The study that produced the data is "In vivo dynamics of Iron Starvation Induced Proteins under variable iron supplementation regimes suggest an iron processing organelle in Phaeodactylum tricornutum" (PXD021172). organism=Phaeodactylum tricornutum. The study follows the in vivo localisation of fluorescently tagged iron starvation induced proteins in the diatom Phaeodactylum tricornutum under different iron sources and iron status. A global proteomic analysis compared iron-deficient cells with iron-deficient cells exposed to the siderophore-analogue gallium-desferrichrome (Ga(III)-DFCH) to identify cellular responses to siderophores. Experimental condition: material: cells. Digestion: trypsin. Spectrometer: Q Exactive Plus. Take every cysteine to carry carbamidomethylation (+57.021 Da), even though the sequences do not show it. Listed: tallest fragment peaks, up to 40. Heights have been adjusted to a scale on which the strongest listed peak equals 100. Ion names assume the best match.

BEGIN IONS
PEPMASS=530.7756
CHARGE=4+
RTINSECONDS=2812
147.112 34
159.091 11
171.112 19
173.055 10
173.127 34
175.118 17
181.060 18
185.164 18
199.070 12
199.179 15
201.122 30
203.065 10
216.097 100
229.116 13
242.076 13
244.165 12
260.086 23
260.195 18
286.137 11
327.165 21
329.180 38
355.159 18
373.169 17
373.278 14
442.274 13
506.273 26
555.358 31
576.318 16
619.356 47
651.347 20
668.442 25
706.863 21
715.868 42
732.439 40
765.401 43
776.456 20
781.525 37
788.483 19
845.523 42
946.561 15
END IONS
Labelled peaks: nothing assigned
Putative IDs: unknown